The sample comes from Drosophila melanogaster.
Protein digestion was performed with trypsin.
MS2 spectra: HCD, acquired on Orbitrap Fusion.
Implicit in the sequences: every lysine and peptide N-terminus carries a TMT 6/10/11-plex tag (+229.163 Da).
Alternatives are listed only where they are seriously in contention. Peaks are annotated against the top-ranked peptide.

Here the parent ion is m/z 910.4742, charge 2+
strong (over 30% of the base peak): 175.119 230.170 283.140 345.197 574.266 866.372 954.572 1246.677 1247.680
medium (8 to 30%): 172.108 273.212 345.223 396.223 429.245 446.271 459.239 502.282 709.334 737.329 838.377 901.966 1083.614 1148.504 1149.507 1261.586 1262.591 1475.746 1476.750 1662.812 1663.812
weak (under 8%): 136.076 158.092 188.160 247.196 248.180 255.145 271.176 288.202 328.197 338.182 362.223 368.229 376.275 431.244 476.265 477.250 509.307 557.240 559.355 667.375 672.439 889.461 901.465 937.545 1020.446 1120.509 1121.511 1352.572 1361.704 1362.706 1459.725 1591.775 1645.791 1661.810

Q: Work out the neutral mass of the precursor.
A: Multiplying (m/z − 1.00728) by 2 gives a neutral mass of 1818.934 Da.

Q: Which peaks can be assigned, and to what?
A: 136.08 imm(Y), 158.09 y1-NH3+, 175.12 y1+, 230.17 tag ion, 271.18 y2-NH3+, 283.14 int(PGQ), 288.20 y2+, 328.20 y3-NH3+, 345.20 b1+, 345.22 y3+, 396.22 int(PGQI), 429.25 y4-NH3+, 431.24 a2+, 446.27 y4+, 459.24 b2+, 509.31 int(PGQII), 557.24 b3-NH3+, 559.36 y5+, 574.27 b3+, 672.44 y6+, 709.33 a4+, 737.33 b4+, 838.38 a5+, 866.37 b5+, 901.47 precursor-H2O++, 901.97 precursor-NH3++, 937.55 y9-NH3+, 954.57 y9+, 1020.45 b7+, 1083.61 y10+, 1120.51 a8+, 1121.51 a8+ iso1, 1148.50 b8+, 1149.51 b8+ iso1, 1246.68 y11+, 1247.68 y11+ iso1, 1261.59 b9+, 1262.59 b9+ iso1, 1361.70 y12+, 1362.71 y12+ iso1

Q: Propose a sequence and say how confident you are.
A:
1. DNDYEPGQIITGLR - 99%

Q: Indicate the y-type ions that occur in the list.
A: y1, y2, y3, y4, y5, y6, y9, y10, y11 and y12.

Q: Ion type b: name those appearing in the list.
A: b1, b2, b3, b4, b5, b7, b8 and b9.